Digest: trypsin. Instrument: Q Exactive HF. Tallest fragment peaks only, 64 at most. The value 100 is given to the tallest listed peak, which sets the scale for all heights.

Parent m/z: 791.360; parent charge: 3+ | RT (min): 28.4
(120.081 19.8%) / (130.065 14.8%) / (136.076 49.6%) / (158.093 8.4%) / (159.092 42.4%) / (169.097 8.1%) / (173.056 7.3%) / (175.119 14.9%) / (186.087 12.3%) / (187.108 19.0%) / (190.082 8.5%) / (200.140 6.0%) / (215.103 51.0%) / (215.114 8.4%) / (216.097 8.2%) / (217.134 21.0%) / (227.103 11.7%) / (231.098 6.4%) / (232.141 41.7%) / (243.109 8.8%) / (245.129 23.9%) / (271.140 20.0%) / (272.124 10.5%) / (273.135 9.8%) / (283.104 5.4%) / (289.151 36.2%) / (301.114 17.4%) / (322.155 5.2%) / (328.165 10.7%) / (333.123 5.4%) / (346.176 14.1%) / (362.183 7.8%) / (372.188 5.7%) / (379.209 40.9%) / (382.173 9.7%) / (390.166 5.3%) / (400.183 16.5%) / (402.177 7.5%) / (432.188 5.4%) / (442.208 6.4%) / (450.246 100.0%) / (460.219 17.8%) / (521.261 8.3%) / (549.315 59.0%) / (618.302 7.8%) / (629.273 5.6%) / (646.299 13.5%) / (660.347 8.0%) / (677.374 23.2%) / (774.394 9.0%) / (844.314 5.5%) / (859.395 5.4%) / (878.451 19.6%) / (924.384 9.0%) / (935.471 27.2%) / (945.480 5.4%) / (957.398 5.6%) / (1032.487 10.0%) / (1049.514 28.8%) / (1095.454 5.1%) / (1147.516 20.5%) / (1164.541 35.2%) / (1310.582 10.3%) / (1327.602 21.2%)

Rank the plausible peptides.
VDGQPFTNWYDNGSNQVAFGR, probability 99%

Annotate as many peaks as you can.
175.12 → y(1)
232.14 → y(2)
379.21 → y(3)
450.25 → y(4)
549.32 → y(5)
677.37 → y(6)
878.45 → y(8)
935.47 → y(9)
1049.51 → y(10)
1164.54 → y(11)
1327.60 → y(12)
215.10 → b(2)
272.12 → b(3)
400.18 → b(4)
859.40 → b(8)
158.09 → y(1)-NH3
215.11 → y(2)-NH3
362.18 → y(3)-NH3
660.35 → y(6)-NH3
774.39 → y(7)-NH3
1032.49 → y(10)-NH3
1147.52 → y(11)-NH3
1310.58 → y(12)-NH3
382.17 → b(4)-H2O
187.11 → a(2)
372.19 → a(4)
173.06 → int. DG
186.09 → int. GQ
216.10 → int. TN
217.13 → int. PF-CO
243.11 → int. NQ
245.13 → int. PF
301.11 → int. DGQ
328.17 → int. PFT-H2O
346.18 → int. PFT
402.18 → int. TNW
460.22 → int. PFTN
646.30 → int. PFTNW
120.08 → immonium F
136.08 → immonium Y
159.09 → immonium W

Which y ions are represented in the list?
y1, y2, y3, y4, y5, y6, y8, y9, y10, y11 and y12.